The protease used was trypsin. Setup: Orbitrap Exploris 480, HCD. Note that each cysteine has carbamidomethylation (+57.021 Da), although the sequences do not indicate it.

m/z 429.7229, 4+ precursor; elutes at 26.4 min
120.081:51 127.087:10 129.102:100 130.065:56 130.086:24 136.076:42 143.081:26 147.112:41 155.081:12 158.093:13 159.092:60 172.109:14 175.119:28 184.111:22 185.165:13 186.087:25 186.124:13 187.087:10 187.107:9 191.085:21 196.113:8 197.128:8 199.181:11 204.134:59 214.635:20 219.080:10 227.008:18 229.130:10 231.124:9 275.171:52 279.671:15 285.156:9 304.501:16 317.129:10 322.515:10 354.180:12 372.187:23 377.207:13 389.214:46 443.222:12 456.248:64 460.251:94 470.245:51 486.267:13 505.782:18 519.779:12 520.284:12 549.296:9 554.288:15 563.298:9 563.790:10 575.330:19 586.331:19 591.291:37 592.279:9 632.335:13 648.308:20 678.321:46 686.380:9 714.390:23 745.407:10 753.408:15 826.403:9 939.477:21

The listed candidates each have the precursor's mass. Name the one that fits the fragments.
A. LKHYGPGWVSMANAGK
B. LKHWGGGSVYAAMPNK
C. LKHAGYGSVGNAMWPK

Answer: A (LKHYGPGWVSMANAGK). Count of matched b and y ions: 15 for A, 2 for B and 3 for C.

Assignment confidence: 99%
Annotation:
147.112 → y1
204.134 → y2
275.171 → y3
389.214 → y4
460.251 → y5
591.291 → y6
678.321 → y7
127.087 → b3³⁺
753.408 → b7
377.207 → b7²⁺
939.477 → b8
470.245 → b8²⁺
519.779 → b9²⁺
563.298 → b10²⁺
443.222 → b12³⁺
129.102 → y1-H2O
130.086 → y1-NH3
186.124 → y2-H2O
187.107 → y2-NH3
372.187 → y4-NH3
554.288 → b10-H2O²⁺
155.081 → int(GP)
158.093 → int(AN-CO)
186.087 → int(AN)
191.085 → int(SM-CO)
219.080 → int(SM)
317.129 → int(MAN)
136.076 → immonium Y
159.092 → immonium W
520.284 → b9²⁺ M+1